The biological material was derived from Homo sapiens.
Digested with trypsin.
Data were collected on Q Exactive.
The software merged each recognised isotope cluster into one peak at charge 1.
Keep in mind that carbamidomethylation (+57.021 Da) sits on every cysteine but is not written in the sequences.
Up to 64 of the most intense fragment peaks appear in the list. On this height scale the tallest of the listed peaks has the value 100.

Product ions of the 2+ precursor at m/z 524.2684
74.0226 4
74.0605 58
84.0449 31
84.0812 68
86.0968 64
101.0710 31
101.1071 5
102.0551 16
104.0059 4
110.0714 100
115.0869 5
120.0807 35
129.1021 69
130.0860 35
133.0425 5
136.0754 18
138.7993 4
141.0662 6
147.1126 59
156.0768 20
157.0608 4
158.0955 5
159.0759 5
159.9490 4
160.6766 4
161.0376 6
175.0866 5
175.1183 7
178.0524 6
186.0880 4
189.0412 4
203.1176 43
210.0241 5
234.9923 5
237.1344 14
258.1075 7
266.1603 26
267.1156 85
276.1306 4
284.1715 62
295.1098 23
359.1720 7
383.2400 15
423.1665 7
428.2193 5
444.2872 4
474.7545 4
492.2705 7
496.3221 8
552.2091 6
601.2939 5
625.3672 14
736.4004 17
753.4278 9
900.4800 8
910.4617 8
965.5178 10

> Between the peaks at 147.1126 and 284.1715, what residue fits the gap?
The observed gap, 137.0589, agrees with the residue mass of histidine (H), 137.0589.

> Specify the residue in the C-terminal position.
Lysine (K).

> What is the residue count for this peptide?
A total of 8 residues.

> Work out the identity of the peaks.
- y1, 147.1126
- y2, 284.1715
- y3, 383.2400
- y4, 496.3221
- y5, 625.3672
- y6, 753.4278
- y7, 900.4800
- b2, 295.1098
- b3, 423.1665
- b4, 552.2091
- y1-18, 129.1021
- y1-17, 130.0860
- y2-18, 266.1603
- y6-17, 736.4004
- b3-64, 359.1720
- b5-64, 601.2939
- a2, 267.1156
- precursor-64^2, 492.2705
- int VH, 237.1344
- int QE, 258.1075
- E-18 immonium, 84.0449
- K-17 immonium, 84.0812
- L/I immonium, 86.0968
- Q immonium, 101.0710
- K immonium, 101.1071
- E immonium, 102.0551
- H immonium, 110.0714
- F immonium, 120.0807

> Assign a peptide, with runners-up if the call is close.
M(+15.99)FQEIVHK (0.99)

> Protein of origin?
Beta-Ala-His dipeptidase (CNDP1, Q96KN2), residues 456 to 463.

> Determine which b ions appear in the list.
b2, b3 and b4.

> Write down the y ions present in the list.
y1, y2, y3, y4, y5, y6 and y7.